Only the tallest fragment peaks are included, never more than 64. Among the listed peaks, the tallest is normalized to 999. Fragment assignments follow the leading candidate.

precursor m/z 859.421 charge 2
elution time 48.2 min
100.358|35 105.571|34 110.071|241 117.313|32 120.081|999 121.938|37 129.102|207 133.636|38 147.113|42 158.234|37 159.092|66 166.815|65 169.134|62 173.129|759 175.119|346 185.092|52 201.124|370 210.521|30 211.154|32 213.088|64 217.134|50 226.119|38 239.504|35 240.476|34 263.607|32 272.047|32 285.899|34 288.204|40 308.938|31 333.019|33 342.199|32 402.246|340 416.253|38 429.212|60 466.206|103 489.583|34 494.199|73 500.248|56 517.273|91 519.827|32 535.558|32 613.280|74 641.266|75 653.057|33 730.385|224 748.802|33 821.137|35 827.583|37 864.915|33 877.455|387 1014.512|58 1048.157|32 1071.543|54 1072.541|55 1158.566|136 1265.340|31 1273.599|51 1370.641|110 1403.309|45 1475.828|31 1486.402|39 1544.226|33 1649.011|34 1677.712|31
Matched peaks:
175.12,y1 +R
288.20,y2 +I
402.25,y3 +N
517.27,y4 +D
730.39,y6 +NV
877.46,y7 +F
1014.51,y8 +H
1071.54,y9 +G
1158.57,y10 +S
1273.60,y11 +D
1370.64,y12 +P
201.12,b2 +SI
500.25,y4-NH3
173.13,a2
185.09,internal-PD-CO
213.09,internal-PD
494.20,internal-PDSGH
641.27,internal-PDSGHF
110.07,H immonium
120.08,F immonium
1072.54,y9 13C
Assignment: SIFPDSGHFNVDNIR, probability 0.99
Modified residues: none
Chemical formula: C76H112N22O24
Share of listed intensity explained: 71%
Backbone bonds with an ion: 12 of 14
Source protein: T-complex protein 1 subunit theta (CCT8, P50990)
Location: 189-203
Stretches of unproven order: S1-I2, N10-V11

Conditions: Organism: Homo sapiens. Sample conditions: clinical group: histologically normal; time: adult; material: B cells; extract: basic reversed-phase peptide fractionation; method: basic reversed-phase fractionation, LTQ Orbitrap Velos; fraction: 01. Fragment ions were generated by HCD.